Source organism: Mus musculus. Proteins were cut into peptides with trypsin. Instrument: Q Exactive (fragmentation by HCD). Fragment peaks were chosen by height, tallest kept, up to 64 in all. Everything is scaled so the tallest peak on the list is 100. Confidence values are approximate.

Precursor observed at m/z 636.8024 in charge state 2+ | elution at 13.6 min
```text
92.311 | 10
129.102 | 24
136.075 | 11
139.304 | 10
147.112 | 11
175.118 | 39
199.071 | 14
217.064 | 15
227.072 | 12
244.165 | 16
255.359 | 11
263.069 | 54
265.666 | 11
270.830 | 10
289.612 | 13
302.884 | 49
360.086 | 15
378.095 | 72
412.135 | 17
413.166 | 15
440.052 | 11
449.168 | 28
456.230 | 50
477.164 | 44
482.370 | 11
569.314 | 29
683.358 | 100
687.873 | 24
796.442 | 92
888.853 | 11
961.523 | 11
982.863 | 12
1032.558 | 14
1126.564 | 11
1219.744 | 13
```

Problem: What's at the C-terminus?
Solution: Residue: arginine (R).

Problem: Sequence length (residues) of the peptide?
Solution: A total of 11 residues.

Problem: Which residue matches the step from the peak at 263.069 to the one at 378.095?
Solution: Measured gap 115.026 versus residue mass 115.027: a match to aspartate (D).

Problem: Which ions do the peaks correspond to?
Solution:
y(1) +R	175.118
y(4) +SGH	456.230
y(5) +I	569.314
y(6) +N	683.358
y(7) +I	796.442
b(2) +M(ox)D	263.069
b(3) +D	378.095
b(4) +V	477.164
b(2)-CH4SO	199.071
b(3)-H2O	360.086
b(4)-CH4SO	413.166
a(4)	449.168

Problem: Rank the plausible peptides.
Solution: {"M(ox)DDVINISGHR": 0.99}

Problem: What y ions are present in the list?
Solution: y1, y4, y5, y6 and y7.